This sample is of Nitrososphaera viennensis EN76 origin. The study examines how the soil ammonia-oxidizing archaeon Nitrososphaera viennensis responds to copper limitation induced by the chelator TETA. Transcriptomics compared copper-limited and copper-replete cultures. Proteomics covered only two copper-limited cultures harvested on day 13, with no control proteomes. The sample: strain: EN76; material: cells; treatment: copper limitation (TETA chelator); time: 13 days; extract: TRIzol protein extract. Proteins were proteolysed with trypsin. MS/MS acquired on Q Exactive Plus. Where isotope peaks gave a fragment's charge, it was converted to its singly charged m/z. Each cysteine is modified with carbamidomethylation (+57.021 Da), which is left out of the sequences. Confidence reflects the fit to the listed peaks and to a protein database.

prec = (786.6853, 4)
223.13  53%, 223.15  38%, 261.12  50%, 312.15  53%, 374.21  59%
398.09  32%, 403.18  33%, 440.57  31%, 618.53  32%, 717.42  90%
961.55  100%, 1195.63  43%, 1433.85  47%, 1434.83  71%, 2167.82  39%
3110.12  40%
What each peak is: y9 = 961.55, y13 = 1433.85, y13^2+ = 717.42, b4 = 403.18, internal IPY = 374.21
Likeliest peptide: SVDTLAGEIQRAGELGIPYLVIHLGSHLGK - tentative
Measured neutral mass: 3142.712 Da